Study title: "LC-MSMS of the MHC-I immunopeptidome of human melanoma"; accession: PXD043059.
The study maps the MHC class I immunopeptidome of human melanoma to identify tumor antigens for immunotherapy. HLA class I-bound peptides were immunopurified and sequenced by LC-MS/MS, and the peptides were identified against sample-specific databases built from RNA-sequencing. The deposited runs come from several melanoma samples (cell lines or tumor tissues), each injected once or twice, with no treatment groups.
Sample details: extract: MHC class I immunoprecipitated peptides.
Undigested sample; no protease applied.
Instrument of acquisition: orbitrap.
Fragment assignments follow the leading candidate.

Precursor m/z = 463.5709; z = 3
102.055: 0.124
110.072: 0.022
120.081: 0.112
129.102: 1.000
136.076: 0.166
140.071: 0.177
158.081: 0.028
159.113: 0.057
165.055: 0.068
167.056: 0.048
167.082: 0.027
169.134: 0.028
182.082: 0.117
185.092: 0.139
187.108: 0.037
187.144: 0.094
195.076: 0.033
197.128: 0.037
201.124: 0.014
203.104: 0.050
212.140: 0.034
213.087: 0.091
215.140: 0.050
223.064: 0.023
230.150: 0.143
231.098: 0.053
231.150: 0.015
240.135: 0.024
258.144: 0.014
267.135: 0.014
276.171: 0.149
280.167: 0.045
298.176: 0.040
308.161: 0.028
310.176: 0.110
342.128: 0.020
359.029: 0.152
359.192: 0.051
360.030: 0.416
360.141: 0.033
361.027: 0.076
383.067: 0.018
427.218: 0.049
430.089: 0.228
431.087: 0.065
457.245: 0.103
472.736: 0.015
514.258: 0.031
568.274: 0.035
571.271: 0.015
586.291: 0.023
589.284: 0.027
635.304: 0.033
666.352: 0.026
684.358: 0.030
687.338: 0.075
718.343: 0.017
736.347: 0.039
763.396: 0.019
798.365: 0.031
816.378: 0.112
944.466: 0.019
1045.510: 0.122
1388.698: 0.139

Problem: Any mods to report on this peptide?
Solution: None to report.

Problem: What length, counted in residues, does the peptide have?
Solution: Peptide length = 11 residues.

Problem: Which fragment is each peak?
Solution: y1 +Y = 182.082, y2 +K = 310.176, y3 +F = 457.245, y4 +E = 586.291, y5 +T = 687.338, y6 +E = 816.378, y7 +K = 944.466, y7^2+ = 472.736, y8 +T = 1045.510, b2 +ET = 231.098, y4-18 = 568.274, y6-18 = 798.365, y8-18^2+ = 514.258, b2-18 = 213.087, b4-18 = 427.218, b6-18 = 684.358, a1 = 102.055, a2 = 203.104, precursor = 1388.698, int. ETE-18 = 342.128, int. TKE = 359.192, int. ETE = 360.141, immonium F = 120.081, immonium Y = 136.076

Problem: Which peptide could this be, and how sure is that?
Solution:
* ETITKETEFKY (secure)

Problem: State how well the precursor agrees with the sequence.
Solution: The expected m/z is 463.5696, making the error +2.7 ppm.